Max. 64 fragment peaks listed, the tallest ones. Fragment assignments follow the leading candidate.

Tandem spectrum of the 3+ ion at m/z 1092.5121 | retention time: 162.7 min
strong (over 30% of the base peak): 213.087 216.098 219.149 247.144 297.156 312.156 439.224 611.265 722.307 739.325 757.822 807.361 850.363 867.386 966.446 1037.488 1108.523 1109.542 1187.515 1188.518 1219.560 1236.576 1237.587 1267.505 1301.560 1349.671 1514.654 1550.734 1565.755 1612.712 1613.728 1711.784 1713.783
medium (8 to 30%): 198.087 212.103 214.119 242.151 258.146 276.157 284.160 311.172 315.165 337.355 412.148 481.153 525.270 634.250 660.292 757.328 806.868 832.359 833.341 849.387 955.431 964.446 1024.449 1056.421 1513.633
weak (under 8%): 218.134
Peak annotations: y2 at 276.157, y3 at 439.224, y5 at 611.265, y6 at 739.325, y7 at 867.386, y8 at 966.446, y9 at 1037.488, y10 at 1108.523, y11 at 1236.576, y12 at 1349.671, b2 at 247.144, b9 at 1024.449, b10 at 1187.515, b11 at 1301.560, b13 at 1513.633, b13++ at 757.328, b14 at 1612.712, b14++ at 806.868, b15 at 1711.784, y2-H2O at 258.146, y6-NH3 at 722.307, y7-H2O at 849.387, y7-NH3 at 850.363, y11-NH3 at 1219.560, b17-NH3++ at 955.431, a2 at 219.149, internal NT-H2O at 198.087, internal NP at 212.103, internal PD at 213.087, internal VN at 214.119, internal NT at 216.098, internal LQ at 242.151, internal VNT-H2O at 297.156, internal PDV at 312.156, internal VNT at 315.165, internal PDVVN at 525.270, b10 isotope at 1188.518, y11 isotope at 1237.587, b14 isotope at 1613.728
Leading candidate: FVYGGEYHAYNPDVVNTLQAAVQQGDYEK
Probability correct: 99%
Precursor mass error: -1.9 ppm
Backbone bonds with an ion: 17 of 28
Protein match: Glutamate synthase [NADPH] large chain (gltB, Q9HUD5)
Measured neutral mass: 3274.514 Da
Order taken from the database: F1-V2, Y3-A9, P12-D13, N16-T17, G25-D26, E28-K29

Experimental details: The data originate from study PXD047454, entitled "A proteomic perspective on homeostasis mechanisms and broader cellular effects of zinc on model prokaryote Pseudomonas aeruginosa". The origin of the sample is Pseudomonas aeruginosa PAO1. Sample conditions: material: cells; medium: M9 minimal medium; time: 16 h (mid-log phase). Protease: trypsin. Run on Q Exactive.